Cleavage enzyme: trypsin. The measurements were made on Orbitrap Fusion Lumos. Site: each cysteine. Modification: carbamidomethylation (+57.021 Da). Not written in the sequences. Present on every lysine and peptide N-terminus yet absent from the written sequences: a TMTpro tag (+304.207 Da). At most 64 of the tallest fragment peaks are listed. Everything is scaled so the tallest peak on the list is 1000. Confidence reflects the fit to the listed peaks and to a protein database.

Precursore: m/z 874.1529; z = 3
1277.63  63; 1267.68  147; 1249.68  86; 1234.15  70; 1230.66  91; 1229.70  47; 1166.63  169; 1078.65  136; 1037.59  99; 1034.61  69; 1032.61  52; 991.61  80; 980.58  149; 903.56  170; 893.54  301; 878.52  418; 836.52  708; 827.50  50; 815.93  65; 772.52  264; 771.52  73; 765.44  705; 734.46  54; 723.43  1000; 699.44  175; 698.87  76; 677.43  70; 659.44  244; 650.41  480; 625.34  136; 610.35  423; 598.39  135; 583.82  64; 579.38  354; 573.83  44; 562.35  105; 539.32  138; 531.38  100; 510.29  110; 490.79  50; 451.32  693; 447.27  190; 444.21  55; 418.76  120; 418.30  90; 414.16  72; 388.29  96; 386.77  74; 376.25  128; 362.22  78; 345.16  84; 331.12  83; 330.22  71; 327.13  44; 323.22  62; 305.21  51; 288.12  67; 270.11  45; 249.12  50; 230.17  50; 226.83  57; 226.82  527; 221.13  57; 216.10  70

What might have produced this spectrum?
  AYALIGSGETFQSLIDAQK (confident, 99%)

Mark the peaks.
internal QS = 216.10; internal TF-CO = 221.13; internal TF = 249.12; internal GET-H2O = 270.11; internal GET = 288.12; intact tag = 305.21; internal GSGE = 331.12; b1+ = 376.25; y1+ = 451.32; b2+ = 539.32; y2-NH3+ = 562.35; y2+ = 579.38; b3+ = 610.35; y3+ = 650.41; b4+ = 723.43; y4+ = 765.44; b5+ = 836.52; y5+ = 878.52; b6+ = 893.54; b7+ = 980.58; y6+ = 991.61; b8+ = 1037.59; y7+ = 1078.65; b9+ = 1166.63; b10-H2O+ = 1249.68; b10+ = 1267.68
Likely interfering peptide: LIQLMNETVDGDYQTFK, 3+, precursor 875.13. Ions: b2+ = 531.38; y2+ = 598.39; b3+ = 659.44; y3+ = 699.44; b4+ = 772.52; y4+ = 827.50; b5+ = 903.56; y8+ = 1277.63